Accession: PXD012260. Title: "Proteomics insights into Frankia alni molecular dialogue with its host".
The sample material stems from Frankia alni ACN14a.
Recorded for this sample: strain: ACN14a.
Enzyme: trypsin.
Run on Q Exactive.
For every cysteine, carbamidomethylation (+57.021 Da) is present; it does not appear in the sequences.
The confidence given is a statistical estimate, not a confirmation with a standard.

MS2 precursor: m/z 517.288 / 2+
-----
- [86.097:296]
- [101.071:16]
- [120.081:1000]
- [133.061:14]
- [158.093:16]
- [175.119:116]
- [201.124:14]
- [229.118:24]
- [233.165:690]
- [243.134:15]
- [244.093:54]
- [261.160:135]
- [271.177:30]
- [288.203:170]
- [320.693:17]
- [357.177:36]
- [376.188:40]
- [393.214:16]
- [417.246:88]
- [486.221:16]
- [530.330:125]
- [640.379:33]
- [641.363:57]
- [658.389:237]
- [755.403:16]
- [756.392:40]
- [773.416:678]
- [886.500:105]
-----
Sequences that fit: {"FLDQLELR": 0.99}
Theoretical neutral mass: 1032.5604 Da
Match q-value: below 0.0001
Protein's organism: Frankia alni
Neutral mass: 1032.561 Da
Residues the ladder does not order: none
Annotated peaks: immonium F = 120.081 | a2 = 233.165 | y6 = 773.416 | immonium L/I = 86.097 | y5 = 658.389 | y2 = 288.203 | b2 = 261.160 | y4 = 530.330 | y1 = 175.119 | y7 = 886.500 | y3 = 417.246 | y5-NH3 = 641.363 | int(DQ) = 244.093 | b3 = 376.188 | y6-NH3 = 756.392 | int(LDQ) = 357.177 | y5-H2O = 640.379 | y2-NH3 = 271.177 | int(LD) = 229.118 | y5-H2O^2+ = 320.693 | y1-NH3 = 158.093 | y6-H2O = 755.403 | int(DQLE) = 486.221 | immonium Q = 101.071 | int(LE) = 243.134 | int(LD-CO) = 201.124